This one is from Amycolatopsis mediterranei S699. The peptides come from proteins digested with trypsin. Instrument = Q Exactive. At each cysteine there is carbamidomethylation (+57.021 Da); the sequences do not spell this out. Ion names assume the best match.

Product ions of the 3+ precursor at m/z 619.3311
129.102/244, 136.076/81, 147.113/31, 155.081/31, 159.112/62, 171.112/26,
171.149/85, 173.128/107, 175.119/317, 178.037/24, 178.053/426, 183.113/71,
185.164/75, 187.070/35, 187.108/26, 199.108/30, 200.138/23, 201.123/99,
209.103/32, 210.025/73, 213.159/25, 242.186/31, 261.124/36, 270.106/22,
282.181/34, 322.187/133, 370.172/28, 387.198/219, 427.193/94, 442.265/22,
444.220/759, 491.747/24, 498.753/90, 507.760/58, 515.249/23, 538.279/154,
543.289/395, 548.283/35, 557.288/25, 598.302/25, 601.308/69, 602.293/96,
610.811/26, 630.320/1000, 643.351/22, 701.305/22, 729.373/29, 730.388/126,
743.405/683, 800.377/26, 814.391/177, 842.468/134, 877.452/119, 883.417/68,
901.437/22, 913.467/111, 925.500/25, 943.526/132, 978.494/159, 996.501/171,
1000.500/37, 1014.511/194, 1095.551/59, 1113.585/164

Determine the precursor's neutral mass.
In daltons, 1854.971, from (m/z − 1.00728) × 3.

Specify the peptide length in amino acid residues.
18 amino acid residues.

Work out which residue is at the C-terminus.
R = arginine.

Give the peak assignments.
155.081: internal GP; 159.112: internal SV-CO; 173.128: internal VT-CO; 175.119: y1; 183.113: internal VT-H2O; 185.164: internal VI-CO; 187.070: internal GE; 187.108: internal SV; 201.123: internal VT; 213.159: internal VI; 242.186: b2; 370.172: y3-NH3; 387.198: y3; 427.193: y4-NH3; 442.265: b4; 444.220: y4; 498.753: b10-H2O^2; 507.760: b10^2; 543.289: y5; 548.283: b11-H2O^2; 557.288: b11^2; 630.320: y6; 743.405: y7; 814.391: b8; 842.468: y8; 913.467: b9; 925.500: y9-H2O; 943.526: y9; 996.501: b10-H2O; 1014.511: b10; 1113.585: b11

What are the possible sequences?
IKEAGEGEVTVISVGPDR
How sure: 0.98
Looks chimeric with: YPTFSGTNVPR, charge 2, m/z 619.81; its peaks: 261.124: b2; 643.351: y6; 730.388: y7; 877.452: y8; 978.494: y9